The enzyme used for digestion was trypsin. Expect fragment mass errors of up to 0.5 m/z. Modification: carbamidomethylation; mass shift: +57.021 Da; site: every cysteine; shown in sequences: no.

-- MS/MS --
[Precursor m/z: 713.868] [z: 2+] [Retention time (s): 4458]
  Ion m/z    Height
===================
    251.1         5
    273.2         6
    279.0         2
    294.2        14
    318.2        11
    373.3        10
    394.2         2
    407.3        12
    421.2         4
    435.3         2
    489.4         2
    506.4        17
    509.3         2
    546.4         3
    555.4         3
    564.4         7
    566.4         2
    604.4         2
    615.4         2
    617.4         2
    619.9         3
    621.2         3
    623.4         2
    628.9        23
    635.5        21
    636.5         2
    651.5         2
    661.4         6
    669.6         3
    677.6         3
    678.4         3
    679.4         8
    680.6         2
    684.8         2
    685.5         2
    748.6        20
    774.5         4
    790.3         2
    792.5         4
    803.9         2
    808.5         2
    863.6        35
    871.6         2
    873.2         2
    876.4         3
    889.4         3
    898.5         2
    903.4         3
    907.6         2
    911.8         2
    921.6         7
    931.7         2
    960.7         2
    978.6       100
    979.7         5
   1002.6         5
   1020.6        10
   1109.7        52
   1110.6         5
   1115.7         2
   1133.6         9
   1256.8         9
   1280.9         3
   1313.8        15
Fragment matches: y2+ (294.2), y3+ (407.3), y4+ (506.4), y5+ (635.5), y6+ (748.6), y7+ (863.6), y8+ (978.6), y9+ (1109.7), y9++ (555.4), y10+ (1256.8), y10++ (628.9), y11+ (1313.8), b3+ (318.2), b5+ (564.4), b6+ (679.4), b7+ (792.5), b8+ (921.6), b9+ (1020.6), b10+ (1133.6), y4-NH3+ (489.4), y5-H2O+ (617.4), b6-H2O+ (661.4), b7-H2O+ (774.5), b8-H2O+ (903.4), b9-H2O+ (1002.6), a6+ (651.5), y5+ 13C (636.5), y8+ 13C (979.7), y9+ 13C (1110.6)
Peptide: LGFMDDLEVIFK (confident, 99%)
Theoretical neutral mass: 1425.7214 Da
Precursor neutral mass: 1425.721 Da
Stretches of unproven order: F11-K12